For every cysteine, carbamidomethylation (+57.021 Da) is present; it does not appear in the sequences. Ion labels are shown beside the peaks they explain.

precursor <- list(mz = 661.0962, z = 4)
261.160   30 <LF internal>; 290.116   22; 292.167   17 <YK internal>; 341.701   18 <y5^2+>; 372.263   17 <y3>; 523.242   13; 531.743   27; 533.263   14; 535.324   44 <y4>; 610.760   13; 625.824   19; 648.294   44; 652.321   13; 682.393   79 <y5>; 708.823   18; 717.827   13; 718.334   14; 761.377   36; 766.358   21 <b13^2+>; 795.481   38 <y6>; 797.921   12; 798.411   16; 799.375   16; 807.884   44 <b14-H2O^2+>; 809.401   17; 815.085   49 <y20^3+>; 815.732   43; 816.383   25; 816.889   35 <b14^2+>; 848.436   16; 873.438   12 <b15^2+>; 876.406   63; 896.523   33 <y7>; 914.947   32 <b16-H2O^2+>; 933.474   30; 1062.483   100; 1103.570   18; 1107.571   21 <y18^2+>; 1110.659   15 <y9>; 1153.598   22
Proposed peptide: VVTQSSDKEFHCLTITLFYKPK
Reliability: fairly high, 90%
Could also be: none close
Modifications: only the fixed ones; Precursor error: -2.4 ppm; Share of listed intensity explained: 45%; Source protein: Uncharacterized protein (BHS09_29400, A0A4Y6CM74); Protein positions: 43-64; Organism: Myxococcus xanthus

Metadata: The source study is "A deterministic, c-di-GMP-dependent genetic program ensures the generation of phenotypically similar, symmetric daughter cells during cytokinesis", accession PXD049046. Organism: Myxococcus xanthus. Experimental condition: material: cells; treatment: biotin 100 µM and cephalexin 35 µg/ml; time: 4 h; medium: 1% CTT liquid medium; extract: streptavidin enrichment of biotinylated proteins, on-bead tryptic digest. The proteins underwent trypsin digestion. Measured on Orbitrap Exploris 480 (HCD).